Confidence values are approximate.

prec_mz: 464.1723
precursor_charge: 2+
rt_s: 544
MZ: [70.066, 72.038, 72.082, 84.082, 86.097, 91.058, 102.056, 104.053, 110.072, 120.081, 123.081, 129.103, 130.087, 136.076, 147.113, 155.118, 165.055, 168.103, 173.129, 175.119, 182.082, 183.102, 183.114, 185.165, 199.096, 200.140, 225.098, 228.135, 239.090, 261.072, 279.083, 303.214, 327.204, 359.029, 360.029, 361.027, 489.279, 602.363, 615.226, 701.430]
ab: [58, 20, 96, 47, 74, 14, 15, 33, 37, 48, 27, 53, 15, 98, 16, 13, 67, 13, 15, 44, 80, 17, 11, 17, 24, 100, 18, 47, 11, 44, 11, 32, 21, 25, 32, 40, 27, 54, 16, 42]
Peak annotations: {"y1 +Y": 182.082, "b2 +SH": 225.098, "b6": 615.226, "imm E": 102.056, "imm M": 104.053, "imm H": 110.072, "imm Y": 136.076}
Candidate sequences:
#1 SHGM[Oxidation]EGMY (possible)

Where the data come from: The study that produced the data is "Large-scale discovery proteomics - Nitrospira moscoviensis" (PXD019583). Biological source: Nitrospira moscoviensis. Cleaved with trypsin. Measured on Q Exactive.